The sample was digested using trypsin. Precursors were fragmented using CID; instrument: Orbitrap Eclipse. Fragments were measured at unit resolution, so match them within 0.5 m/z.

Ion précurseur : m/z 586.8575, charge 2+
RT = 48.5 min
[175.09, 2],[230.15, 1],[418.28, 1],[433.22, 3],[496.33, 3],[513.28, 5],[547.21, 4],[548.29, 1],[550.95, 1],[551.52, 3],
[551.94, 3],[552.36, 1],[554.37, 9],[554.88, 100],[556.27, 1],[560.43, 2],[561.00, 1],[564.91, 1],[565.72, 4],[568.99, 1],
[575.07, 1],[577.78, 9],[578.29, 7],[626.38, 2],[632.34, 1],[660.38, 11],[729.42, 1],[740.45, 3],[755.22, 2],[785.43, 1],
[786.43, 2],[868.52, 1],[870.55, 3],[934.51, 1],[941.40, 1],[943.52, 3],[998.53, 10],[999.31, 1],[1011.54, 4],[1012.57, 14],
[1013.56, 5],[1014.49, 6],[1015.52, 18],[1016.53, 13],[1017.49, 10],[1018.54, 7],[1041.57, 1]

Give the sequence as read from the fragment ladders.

Precursor m/z 586.8575, charge 2+, neutral mass 1171.700 Da.

Beginning at a proton (1.007), read the b ions from the N-terminus:
b1 433.22: +432.21 = Q with the terminal +304.21
b2 547.21: +113.99 = N
b3 660.38: +113.17 = L/I
b5 870.55: +210.17 = possibly L/I + P (order not shown)
b6 998.53: +127.98 = Q
From: last b ion; to: whole peptide (MH+ - H2O); difference: 156.17 = R

Combined: [+304.2071]-QNL<210.17>QR. These steps give only the mass of each gap. I and L are not distinguished.

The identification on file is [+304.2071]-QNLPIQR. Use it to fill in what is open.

- PI: calculated 210.137, observed 210.17
Peptide mass: 1171.700 Da (calculated).

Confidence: confident
Annotation: y1 = 175.09; b1 = 433.22; y4-NH3 = 496.33; y4 = 513.28; b2 = 547.21; b2 M+1 = 548.29; p-H2O^2 = 577.78; b3 = 660.38; b5 = 870.55; b6 = 998.53